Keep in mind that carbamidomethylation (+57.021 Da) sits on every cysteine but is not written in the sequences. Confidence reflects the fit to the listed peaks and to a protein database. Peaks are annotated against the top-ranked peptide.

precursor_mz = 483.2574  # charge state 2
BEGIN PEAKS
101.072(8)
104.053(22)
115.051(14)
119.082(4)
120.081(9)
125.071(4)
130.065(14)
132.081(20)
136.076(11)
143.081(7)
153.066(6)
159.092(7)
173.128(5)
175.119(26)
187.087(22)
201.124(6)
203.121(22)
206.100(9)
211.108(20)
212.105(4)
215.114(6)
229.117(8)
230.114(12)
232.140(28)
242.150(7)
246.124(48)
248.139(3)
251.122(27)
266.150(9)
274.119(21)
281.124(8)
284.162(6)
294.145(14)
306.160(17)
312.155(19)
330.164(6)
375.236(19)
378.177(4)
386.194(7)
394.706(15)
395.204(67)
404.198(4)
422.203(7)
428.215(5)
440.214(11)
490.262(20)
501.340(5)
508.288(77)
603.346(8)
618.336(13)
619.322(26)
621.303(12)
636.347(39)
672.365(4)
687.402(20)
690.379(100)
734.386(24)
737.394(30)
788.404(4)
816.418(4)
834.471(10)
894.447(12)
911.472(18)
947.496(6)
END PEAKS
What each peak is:
175.119: y1
232.140: y2
395.204: y3
508.288: y4
636.347: y5
737.394: y6
229.117: b2
330.164: b3
215.114: y2-NH3
378.177: y3-NH3
619.322: y5-NH3
211.108: b2-H2O
312.155: b3-H2O
440.214: b4-H2O
201.124: a2
101.072: imm Q
136.076: imm Y
Peptide call: [Formyl]-LSTQLYGR (prob. 0.85)
Monoisotopic mass: 964.4978 Da
Mass error: +2.5 ppm
Share of listed intensity explained: 37%
From protein: Sodium stibogluconate resistance protein (Tb07.27E10.660, Q57ZF5)
Order not fixed by the main ion series: L1-S2

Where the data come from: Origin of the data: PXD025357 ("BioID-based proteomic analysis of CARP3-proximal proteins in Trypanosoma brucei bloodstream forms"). Material from Trypanosoma brucei was analysed. Recorded for this sample: material: cells; time: bloodstream form. The proteins underwent trypsin digestion. Analysis was carried out on Q Exactive. Processing: isotope clusters collapsed and converted to charge 1; other peaks left as measured.